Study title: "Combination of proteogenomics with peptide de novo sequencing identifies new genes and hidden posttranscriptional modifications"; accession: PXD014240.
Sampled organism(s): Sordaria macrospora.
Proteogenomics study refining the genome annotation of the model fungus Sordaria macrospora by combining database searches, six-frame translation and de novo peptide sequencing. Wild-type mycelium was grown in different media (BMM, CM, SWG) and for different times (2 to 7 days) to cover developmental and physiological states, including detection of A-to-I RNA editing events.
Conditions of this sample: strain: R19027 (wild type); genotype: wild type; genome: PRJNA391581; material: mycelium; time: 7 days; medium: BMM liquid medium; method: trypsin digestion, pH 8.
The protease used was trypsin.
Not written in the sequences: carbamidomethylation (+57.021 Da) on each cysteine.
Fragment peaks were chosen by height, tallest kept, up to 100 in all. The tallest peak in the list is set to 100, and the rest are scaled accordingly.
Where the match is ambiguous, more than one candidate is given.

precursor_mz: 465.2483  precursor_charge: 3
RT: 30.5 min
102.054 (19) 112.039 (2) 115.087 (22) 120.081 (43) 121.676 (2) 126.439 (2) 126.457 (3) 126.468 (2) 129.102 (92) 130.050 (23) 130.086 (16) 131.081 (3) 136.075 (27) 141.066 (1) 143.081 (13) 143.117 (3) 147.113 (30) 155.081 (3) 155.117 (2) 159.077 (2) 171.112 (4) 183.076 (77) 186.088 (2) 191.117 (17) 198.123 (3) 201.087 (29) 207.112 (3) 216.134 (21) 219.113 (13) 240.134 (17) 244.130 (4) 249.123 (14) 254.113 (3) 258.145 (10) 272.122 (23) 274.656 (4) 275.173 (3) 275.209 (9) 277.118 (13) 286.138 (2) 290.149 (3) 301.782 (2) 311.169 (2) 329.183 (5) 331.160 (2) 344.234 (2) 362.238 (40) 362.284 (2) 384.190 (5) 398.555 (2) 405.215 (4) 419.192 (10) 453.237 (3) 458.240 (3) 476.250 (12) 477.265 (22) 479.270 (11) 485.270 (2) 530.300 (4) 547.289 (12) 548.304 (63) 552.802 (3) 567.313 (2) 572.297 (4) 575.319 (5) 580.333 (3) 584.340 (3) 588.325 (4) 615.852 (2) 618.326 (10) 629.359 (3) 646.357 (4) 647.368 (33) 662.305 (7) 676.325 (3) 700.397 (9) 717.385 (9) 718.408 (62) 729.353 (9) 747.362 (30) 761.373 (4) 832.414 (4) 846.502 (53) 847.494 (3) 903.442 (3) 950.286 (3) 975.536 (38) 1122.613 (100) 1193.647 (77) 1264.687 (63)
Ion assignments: 147.113 [y1]; 275.209 [y2]; 362.238 [y3]; 477.265 [y4]; 548.304 [y5]; 274.656 [y5 2+]; 647.368 [y6]; 718.408 [y7]; 846.502 [y8]; 975.536 [y9]; 1122.613 [y10]; 1193.647 [y11]; 398.555 [y11 3+]; 1264.687 [y12]; 130.050 [b1]; 201.087 [b2]; 272.122 [b3]; 419.192 [b4]; 676.325 [b6]; 747.362 [b7]; 129.102 [y1-H2O]; 130.086 [y1-NH3]; 344.234 [y3-H2O]; 530.300 [y5-H2O]; 629.359 [y6-H2O]; 700.397 [y7-H2O]; 479.270 [y9-H2O 2+]; 552.802 [y10-H2O 2+]; 588.325 [y11-H2O 2+]; 183.076 [b2-H2O]; 254.113 [b3-H2O]; 729.353 [b7-H2O]; 102.054 [a1]; 244.130 [a3]; 115.087 [int AA-CO]; 143.081 [int AA]; 143.117 [int AV-CO]; 171.112 [int AV]; 191.117 [int AF-CO]; 198.123 [int SK-H2O]; 216.134 [int SK]; 219.113 [int AF]; 240.134 [int EK-H2O]; 249.123 [int FE-CO]; 258.145 [int EK]; 277.118 [int FE]; 286.138 [int VAD]; 290.149 [int AAF]; 311.169 [int EKA-H2O]; 329.183 [int EKA]; 331.160 [int DSK]; 405.215 [int FEK]; 476.250 [int AFEK]; 120.081 [imm F]
Potential peptides:
#1 [+42.0106]-SAAFEKAVADSKK, probability 99%
Mods: acetylation on the N-terminus; Theoretical neutral mass: 1392.7249 Da; Share of listed intensity explained: 89%; Bond coverage: 12 of 12; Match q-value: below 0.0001; Protein's organism: Sordaria macrospora; Precursor neutral mass: 1392.723 Da